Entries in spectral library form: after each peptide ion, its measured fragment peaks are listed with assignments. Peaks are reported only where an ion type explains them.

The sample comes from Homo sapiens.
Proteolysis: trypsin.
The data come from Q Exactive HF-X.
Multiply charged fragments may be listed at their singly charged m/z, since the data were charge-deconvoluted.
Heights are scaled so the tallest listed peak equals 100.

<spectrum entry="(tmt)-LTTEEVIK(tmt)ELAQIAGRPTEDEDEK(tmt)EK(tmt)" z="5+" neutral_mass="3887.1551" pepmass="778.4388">
<Mz>230.171 315.260 343.255 376.277 674.394 803.437 862.578 902.507 991.621 1106.647 1235.691 1372.849 1614.976 1677.863 1686.016 1814.077 2211.321 2274.206 2387.288 2516.331 2653.488 2873.588 2897.559 2986.676 3085.749 3214.783 3545.924</Mz>
<intensity>100 10 16 22 7 17 15 11 57 7 22 12 12 37 10 13 29 8 9 9 22 9 31 13 9 7 22</intensity>
<ann>"intact tag" "a_1" "b_1" "y_1" "b_4" "b_5" "y_3" "b_6" "y_4" "y_5" "y_6" "b_8" "b_10" "y_10" "b_11" "b_12" "b_16" "y_16" "y_17" "y_18" "b_20" "y_19" "b_22" "y_20" "y_21" "y_22" "y_25"</ann>
</spectrum>
Match probability: 99%

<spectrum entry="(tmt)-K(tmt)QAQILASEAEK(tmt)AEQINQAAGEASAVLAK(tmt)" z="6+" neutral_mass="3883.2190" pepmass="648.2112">
<Mz>101.071 102.055 159.077 187.072 201.088 230.171 243.110 258.109 329.147 376.277 447.314 558.346 560.399 659.468 749.956 786.526 914.585 999.675 1027.669 1140.755 1211.792 1298.824 1409.853 1427.867 1985.205 2056.244 2185.288 2426.431 2739.569</Mz>
<intensity>15 18 6 10 6 78 10 12 6 74 100 6 50 9 6 6 38 9 40 38 35 12 8 20 38 30 55 21 10</intensity>
<ann>"imm. Q" "imm. E" "internal AS" "internal GE" "internal EA" "intact tag" "internal NQ" "internal EQ" "internal AEQ" "y_1" "y_2" "internal AEK(tmt)" "y_3" "y_4" "b_10²⁺" "b_3" "b_4" "a_5" "b_5" "b_6" "b_7" "b_8" "b_9-H2O" "b_9" "b_12" "b_13" "b_14" "b_16" "b_19"</ann>
</spectrum>
Match probability: 98%